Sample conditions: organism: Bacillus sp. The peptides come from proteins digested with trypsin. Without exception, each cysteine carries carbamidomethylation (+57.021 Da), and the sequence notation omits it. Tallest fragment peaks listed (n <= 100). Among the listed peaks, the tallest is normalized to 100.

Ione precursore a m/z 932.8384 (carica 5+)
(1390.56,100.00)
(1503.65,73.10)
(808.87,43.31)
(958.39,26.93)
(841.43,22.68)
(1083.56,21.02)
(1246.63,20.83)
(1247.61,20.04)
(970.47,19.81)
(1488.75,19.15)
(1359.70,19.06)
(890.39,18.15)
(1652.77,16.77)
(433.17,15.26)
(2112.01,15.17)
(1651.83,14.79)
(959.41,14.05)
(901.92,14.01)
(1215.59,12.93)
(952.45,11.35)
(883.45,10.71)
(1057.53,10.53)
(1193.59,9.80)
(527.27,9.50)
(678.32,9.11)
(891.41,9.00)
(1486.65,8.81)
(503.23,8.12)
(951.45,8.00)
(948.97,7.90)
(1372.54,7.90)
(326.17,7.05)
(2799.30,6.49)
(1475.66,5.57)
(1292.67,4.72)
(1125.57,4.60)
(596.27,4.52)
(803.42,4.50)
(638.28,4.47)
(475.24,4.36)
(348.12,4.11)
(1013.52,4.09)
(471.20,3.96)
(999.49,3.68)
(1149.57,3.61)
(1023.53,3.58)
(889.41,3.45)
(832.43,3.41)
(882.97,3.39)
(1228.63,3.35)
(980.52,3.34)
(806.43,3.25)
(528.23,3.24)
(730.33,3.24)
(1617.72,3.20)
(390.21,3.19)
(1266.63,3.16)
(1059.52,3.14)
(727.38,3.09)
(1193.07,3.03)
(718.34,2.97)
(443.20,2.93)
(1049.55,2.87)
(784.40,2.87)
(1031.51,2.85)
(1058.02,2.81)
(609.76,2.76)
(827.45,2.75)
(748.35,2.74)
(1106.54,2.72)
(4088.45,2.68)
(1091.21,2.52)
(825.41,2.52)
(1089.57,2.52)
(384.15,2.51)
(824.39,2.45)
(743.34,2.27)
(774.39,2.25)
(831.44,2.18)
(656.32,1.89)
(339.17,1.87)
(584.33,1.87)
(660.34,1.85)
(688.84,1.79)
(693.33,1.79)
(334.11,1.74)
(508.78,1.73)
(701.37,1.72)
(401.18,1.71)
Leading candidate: IDHHPNEDPYGDLLWVDTSASSVSEMIYELYLEGKEHGWK (confidence 0.99)
Modified residues: none | Formula: C210H303N51O68S | Error: +0.3 ppm | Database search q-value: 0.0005 | Stretches of unproven order: I1-H4, P5-D8, D17-A20, S22-V23, S24-I27, G38-K40
Matched peaks: 348.12 SEM internal, 390.21 y3, 401.18 WVD internal, 433.17 DPYG internal, 471.20 b8-NH3 2+, 475.24 a4, 503.23 b4, 527.27 y4, 528.23 b9 2+, 609.76 b10 2+, 638.28 b11 2+, 656.32 y5, 743.34 b13-H2O 2+, 784.40 y6, 808.87 b14 2+, 824.39 y7-NH3, 841.43 y7, 901.92 b15 2+, 951.45 b16 2+, 952.45 y8-H2O, 958.39 b8, 970.47 y8, 1083.56 y9, 1149.57 y19 2+, 1193.07 y20 2+, 1228.63 y10-H2O, 1246.63 y10, 1359.70 y11, 1372.54 b12-H2O, 1390.56 b12, 1475.66 a13, 1488.75 y12, 1503.65 b13, 1651.83 y13, 2112.01 y17